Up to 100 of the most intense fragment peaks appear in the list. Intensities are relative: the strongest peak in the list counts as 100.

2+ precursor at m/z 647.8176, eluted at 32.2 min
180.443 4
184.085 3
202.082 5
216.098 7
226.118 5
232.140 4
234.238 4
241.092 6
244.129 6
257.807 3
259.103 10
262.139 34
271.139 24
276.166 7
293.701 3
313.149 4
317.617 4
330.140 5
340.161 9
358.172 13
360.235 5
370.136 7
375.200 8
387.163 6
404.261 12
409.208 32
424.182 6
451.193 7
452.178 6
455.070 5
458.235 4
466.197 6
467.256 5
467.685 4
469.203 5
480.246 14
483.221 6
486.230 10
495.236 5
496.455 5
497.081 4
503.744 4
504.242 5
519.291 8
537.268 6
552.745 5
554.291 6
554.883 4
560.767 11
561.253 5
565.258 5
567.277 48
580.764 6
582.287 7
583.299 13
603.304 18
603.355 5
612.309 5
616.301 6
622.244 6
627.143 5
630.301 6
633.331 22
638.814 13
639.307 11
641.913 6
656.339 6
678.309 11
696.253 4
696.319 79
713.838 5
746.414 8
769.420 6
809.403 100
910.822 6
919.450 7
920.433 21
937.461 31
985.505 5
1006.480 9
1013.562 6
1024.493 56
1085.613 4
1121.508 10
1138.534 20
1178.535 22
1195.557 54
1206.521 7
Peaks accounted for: [(262.139, "y2+"), (409.208, "y3+"), (480.246, "y4+"), (567.277, "y5+"), (696.319, "y6+"), (809.403, "y7+"), (937.461, "y8+"), (1024.493, "y9+"), (1138.534, "y10+"), (1195.557, "y11+"), (271.139, "b3+"), (358.172, "b4+"), (486.230, "b5+"), (244.129, "y2-H2O+"), (678.309, "y6-H2O+"), (919.450, "y8-H2O+"), (920.433, "y8-NH3+"), (1006.480, "y9-H2O+"), (503.744, "y9-H2O++"), (504.242, "y9-NH3++"), (1121.508, "y10-NH3+"), (560.767, "y10-H2O++"), (561.253, "y10-NH3++"), (1178.535, "y11-NH3+"), (340.161, "b4-H2O+"), (469.203, "b5-NH3+"), (582.287, "b6-NH3+"), (458.235, "a5+"), (638.814, "precursor-H2O++"), (639.307, "precursor-NH3++"), (202.082, "internal-NS"), (216.098, "internal-SQ"), (241.092, "internal-GNS-H2O"), (259.103, "internal-GNS"), (330.140, "internal-NSQ"), (387.163, "internal-GNSQ")]
Proposed peptides:
- VGNSQLESAFDK, almost certain
Modified residues: none
Chemical formula: C55H87N15O21
Matched intensity: 69%
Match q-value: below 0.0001
From protein: Exocyst complex protein EXO70 (CTHT_0034090, G0S641)
Location: 143-154
Species: Chaetomium thermophilum
Measured neutral mass: 1293.621 Da
Order taken from the database: D11-K12

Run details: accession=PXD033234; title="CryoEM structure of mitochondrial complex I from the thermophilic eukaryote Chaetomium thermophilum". Source organism: Thermochaetoides thermophila. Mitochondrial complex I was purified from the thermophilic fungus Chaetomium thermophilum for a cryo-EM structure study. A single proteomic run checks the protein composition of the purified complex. Conditions of this sample: material: purified mitochondrial complex I. Proteins were subjected to digestion with trypsin. The instrument was Orbitrap Fusion Lumos, and the fragmentation method was HCD.